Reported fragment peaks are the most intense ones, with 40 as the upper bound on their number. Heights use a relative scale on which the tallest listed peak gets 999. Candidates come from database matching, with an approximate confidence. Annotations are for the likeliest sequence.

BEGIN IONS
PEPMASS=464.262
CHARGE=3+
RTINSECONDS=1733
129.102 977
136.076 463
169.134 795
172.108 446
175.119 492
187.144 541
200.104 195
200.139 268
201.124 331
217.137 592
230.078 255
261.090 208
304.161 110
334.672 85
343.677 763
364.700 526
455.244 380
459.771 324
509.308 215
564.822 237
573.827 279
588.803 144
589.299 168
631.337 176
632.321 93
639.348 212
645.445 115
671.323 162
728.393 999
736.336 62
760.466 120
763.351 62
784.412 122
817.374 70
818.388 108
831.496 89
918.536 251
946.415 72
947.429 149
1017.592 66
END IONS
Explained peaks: y1 (175.119) | y3-NH3(2+) (200.139) | a2 (217.137) | y8(2+) (459.771) | y9(2+) (509.308) | y10-H2O(2+) (564.822) | y10(2+) (573.827) | y11(2+) (639.348) | y5 (645.445) | y6 (760.466) | y8 (918.536)
Matches: {"LMEVSADKTKIR": "confident"}
Modifications: none
Formula: C59H107N17O19S
Calculated monoisotopic mass: 1389.7650 Da
Intensity explained: 26%
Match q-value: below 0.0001
Source protein: Lupus La protein homolog (Ssb, P32067)
Protein positions: 79-90
Stretches of unproven order: S5-A6, K8-I11

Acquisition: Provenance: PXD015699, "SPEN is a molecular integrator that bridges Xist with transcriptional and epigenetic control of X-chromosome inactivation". This sample is of Mus musculus origin. Recorded for this sample: material: nuclear extract; extract: GFP-trap immunoprecipitate. Digestion was done with trypsin. Note that the data were acquired on Q Exactive HF-X with HCD fragmentation.